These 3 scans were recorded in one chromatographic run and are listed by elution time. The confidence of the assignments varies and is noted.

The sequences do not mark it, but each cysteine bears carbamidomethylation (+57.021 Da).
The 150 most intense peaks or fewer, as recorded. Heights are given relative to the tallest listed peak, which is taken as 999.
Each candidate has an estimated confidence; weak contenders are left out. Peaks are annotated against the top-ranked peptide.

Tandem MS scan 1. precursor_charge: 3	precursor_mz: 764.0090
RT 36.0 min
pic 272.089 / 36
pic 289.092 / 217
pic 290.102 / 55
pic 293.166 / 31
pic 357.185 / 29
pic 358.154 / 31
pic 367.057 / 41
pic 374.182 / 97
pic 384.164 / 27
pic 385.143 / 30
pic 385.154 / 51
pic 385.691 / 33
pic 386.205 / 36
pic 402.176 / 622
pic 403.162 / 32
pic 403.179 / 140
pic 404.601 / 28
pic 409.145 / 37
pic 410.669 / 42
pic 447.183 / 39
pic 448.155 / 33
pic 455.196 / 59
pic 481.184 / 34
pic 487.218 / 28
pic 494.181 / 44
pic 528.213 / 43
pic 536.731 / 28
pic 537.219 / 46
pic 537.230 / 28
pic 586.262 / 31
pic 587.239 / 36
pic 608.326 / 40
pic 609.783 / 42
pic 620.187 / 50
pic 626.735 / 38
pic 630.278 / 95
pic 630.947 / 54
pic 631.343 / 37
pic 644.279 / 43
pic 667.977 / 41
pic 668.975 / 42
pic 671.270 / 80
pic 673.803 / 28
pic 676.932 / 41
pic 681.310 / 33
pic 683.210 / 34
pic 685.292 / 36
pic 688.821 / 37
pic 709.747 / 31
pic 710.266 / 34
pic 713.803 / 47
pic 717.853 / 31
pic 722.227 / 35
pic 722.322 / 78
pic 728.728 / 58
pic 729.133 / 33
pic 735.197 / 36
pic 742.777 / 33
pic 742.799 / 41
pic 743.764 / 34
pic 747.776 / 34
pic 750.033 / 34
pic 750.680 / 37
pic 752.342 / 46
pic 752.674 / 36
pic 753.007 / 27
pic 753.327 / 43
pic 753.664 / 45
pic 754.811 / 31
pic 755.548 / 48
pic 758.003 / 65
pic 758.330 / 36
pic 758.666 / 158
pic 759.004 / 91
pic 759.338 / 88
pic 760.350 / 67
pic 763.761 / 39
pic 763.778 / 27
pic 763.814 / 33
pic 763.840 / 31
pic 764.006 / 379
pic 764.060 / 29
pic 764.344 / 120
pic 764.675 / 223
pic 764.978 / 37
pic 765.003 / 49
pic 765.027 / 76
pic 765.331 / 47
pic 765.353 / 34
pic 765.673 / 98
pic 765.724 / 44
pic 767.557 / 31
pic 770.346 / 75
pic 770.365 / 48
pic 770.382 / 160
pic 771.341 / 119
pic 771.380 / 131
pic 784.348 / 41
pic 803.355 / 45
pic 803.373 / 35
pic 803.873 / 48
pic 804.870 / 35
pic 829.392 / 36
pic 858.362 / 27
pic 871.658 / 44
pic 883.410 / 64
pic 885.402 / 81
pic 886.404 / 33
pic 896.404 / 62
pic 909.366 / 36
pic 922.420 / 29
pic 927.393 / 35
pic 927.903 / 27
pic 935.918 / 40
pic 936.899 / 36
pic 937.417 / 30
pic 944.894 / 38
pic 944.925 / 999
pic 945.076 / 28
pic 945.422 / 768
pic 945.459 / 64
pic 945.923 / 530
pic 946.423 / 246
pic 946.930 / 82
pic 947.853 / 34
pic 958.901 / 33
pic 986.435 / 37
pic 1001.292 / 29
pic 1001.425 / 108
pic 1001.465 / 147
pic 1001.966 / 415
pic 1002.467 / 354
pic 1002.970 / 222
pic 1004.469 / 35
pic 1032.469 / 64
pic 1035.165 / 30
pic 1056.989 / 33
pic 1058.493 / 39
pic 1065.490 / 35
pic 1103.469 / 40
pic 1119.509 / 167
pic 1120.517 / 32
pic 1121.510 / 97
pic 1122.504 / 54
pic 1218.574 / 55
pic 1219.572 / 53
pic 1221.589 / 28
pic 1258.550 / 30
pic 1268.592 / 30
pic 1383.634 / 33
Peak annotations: 357.185 -> y6^2 | 770.382 -> y7 | 385.691 -> y7^2 | 885.402 -> y8 | 1032.469 -> y9 | 1119.509 -> y10 | 1218.574 -> y11 | 609.783 -> y11^2 | 803.373 -> y14^2 | 896.404 -> y16^2 | 944.925 -> y17^2 | 1001.465 -> y18^2 | 667.977 -> y18^3 | 1065.490 -> y19^2 | 289.092 -> b2 | 402.176 -> b3 | 685.292 -> b6 | 909.366 -> b8 | 455.196 -> b8^2 | 536.731 -> b9^2 | 586.262 -> b10^2 | 1258.550 -> b11 | 608.326 -> y5-18 | 935.918 -> y17-18^2 | 1056.989 -> y19-17^2 | 384.164 -> b3-18 | 385.154 -> b3-17 | 528.213 -> b9-17^2 | 374.182 -> a3 | 758.003 -> precursor-18^3 | 764.006 -> precursor^3 | 671.270 -> PGESHY internal | 403.179 -> b3 13C | 537.230 -> b9^2 13C | 764.344 -> precursor^3 13C | 764.675 -> precursor^3 13C2 | 771.380 -> y7 13C | 803.873 -> y14^2 13C | 886.404 -> y8 13C | 945.422 -> y17^2 13C | 945.923 -> y17^2 13C2 | 946.423 -> y17^2 13C3 | 1120.517 -> y10 13C | 1219.572 -> y11 13C
Assignment: CQLPGESHYVSFDGSNHSIR, secure, 99%
Theoretical neutral mass: 2289.0233 Da; Explained intensity: 53%; Termini: one end was not made by the enzyme

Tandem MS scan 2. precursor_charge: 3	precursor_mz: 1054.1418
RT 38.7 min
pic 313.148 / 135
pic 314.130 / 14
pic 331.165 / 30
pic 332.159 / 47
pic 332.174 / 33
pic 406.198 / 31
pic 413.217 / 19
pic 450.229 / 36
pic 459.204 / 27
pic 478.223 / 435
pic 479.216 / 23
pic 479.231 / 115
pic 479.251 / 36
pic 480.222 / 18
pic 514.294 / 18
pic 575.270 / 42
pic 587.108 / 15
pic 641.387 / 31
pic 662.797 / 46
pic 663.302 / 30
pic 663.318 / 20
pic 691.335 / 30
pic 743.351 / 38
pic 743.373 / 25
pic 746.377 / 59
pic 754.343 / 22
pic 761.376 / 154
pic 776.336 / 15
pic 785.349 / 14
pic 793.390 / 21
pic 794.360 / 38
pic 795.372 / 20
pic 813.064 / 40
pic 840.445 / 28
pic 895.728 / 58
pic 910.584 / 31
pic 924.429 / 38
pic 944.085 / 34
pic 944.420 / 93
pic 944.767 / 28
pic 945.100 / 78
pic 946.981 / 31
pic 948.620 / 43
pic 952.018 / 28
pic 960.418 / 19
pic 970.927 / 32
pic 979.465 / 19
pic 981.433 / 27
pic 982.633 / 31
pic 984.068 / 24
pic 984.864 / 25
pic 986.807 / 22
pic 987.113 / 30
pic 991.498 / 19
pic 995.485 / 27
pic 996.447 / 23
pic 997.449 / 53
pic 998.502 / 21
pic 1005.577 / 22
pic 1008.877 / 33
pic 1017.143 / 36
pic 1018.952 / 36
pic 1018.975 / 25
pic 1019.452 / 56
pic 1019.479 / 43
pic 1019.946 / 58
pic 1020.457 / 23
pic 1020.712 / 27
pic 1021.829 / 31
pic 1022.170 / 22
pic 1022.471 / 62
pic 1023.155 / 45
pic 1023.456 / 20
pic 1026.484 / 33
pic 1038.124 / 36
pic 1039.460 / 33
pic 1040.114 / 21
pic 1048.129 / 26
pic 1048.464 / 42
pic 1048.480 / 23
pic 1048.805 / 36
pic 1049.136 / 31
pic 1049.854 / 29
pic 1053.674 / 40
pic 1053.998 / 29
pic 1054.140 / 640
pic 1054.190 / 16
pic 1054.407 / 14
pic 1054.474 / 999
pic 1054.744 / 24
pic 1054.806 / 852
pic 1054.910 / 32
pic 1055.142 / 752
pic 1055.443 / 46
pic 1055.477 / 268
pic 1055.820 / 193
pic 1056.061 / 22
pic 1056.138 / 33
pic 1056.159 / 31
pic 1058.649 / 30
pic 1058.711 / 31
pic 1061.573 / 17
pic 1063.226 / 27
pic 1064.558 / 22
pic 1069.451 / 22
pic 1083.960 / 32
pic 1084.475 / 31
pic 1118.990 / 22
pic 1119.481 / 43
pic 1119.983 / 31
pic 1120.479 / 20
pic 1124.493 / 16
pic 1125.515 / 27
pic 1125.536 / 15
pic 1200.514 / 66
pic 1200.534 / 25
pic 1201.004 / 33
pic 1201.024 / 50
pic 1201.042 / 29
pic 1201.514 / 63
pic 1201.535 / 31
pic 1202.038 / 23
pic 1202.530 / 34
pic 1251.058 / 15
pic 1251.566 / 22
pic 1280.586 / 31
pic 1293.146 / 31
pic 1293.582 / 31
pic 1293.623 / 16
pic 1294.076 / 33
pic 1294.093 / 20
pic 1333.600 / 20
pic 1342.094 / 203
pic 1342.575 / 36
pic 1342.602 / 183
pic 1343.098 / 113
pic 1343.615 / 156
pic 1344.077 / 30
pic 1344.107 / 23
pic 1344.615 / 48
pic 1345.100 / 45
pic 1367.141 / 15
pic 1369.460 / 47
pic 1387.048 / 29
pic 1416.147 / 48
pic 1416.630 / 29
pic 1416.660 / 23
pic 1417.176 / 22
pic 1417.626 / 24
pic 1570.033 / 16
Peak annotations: 641.387 -> y6 | 662.797 -> y13^2 | 1018.952 -> y20^2 | 1118.990 -> y22^2 | 1200.534 -> y23^2 | 1293.582 -> y25^2 | 1342.094 -> y26^2 | 944.085 -> y27^3 | 1020.457 -> y29^3 | 331.165 -> b3 | 478.223 -> b4 | 575.270 -> b5 | 761.376 -> b7 | 924.429 -> b8 | 995.485 -> b9 | 1124.493 -> b10 | 1293.146 -> y26-98^2 | 1333.600 -> y26-17^2 | 313.148 -> b3-18 | 314.130 -> b3-17 | 743.373 -> b7-18 | 450.229 -> a4 | 1048.129 -> precursor-18^3 | 1048.480 -> precursor-17^3 | 1054.140 -> precursor^3 | 332.159 -> FPS internal | 479.231 -> b4 13C | 663.302 -> y13^2 13C | 944.420 -> y27^3 13C | 1019.452 -> y20^2 13C | 1019.946 -> y20^2 13C2 | 1048.464 -> precursor-18^3 13C | 1048.805 -> precursor-17^3 13C | 1049.136 -> precursor-17^3 13C2 | 1054.474 -> precursor^3 13C | 1054.806 -> precursor^3 13C2 | 1055.142 -> precursor^3 13C3 | 1201.042 -> y23^2 13C | 1201.535 -> y23^2 13C2 | 1202.038 -> y23^2 13C3 | 1294.076 -> y25^2 13C | 1294.093 -> y25^2 13C | 1342.602 -> y26^2 13C | 1343.098 -> y26^2 13C2
Assignment: TTQFPSVYAEPGAEQTEAVGDSSS(+79.97)KPATPK, outside chance, 25%; or TTQFPSVYAEPGAEQTEAVGDS(+79.97)SSKPATPK, outside chance, 25%; or TTQFPSVYAEPGAEQTEAVGDSS(+79.97)SKPATPK, outside chance, 20%; or TTQFPSVYAEPGAEQT(+79.97)EAVGDSSSKPATPK, outside chance, 5%; or something else, outside chance, 25%

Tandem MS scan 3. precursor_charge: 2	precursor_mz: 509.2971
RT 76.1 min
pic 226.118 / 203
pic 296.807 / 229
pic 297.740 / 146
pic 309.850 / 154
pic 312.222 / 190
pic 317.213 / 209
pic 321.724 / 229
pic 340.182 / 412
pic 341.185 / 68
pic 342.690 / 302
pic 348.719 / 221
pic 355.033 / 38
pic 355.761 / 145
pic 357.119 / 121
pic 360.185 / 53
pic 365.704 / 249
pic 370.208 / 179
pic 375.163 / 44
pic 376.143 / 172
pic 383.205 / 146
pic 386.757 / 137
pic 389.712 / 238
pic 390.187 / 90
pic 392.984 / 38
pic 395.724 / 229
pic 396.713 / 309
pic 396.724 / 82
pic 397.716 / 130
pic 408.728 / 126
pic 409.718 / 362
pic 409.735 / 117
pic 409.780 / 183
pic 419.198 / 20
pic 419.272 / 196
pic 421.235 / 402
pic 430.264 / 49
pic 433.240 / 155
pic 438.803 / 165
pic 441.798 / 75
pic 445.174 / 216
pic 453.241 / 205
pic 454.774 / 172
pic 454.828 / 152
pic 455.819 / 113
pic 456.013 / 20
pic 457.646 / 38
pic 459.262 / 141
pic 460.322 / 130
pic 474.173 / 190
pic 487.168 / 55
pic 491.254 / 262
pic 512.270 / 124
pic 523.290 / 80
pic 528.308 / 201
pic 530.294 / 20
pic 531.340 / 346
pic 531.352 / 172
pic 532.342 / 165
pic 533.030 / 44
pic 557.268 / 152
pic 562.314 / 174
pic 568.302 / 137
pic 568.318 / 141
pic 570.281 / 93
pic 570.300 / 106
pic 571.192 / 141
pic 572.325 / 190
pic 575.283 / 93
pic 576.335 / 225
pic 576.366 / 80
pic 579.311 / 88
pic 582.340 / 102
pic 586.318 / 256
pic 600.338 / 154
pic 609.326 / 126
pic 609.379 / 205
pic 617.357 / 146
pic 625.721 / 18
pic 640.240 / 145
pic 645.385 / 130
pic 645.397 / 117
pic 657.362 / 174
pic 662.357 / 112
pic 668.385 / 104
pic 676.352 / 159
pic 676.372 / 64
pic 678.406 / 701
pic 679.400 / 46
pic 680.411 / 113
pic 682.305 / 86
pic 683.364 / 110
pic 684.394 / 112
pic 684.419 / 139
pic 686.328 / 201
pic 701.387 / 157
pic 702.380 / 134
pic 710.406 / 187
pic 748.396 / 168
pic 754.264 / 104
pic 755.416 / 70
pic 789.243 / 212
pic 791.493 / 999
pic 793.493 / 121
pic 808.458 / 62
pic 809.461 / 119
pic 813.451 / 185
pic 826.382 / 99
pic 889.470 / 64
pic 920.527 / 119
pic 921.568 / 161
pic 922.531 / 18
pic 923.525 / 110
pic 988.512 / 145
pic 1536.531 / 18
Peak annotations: 317.213 -> y3 | 531.352 -> y5 | 678.406 -> y6 | 791.493 -> y7 | 920.527 -> y8 | 340.182 -> b3 | 600.338 -> b5 | 701.387 -> b6 | 582.340 -> b5-18 | 683.364 -> b6-18 | 341.185 -> b3 13C
Assignment: PELFLTAVK, secure, 98%
Theoretical neutral mass: 1016.5906 Da; Explained intensity: 18%; Termini: one end was not made by the enzyme

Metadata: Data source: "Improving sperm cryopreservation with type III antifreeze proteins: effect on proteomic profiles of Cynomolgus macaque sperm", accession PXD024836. Conditions of this sample: organism: Macaca fascicularis; material: sperm. The peptides come from proteins digested with trypsin. Acquired on timsTOF Pro.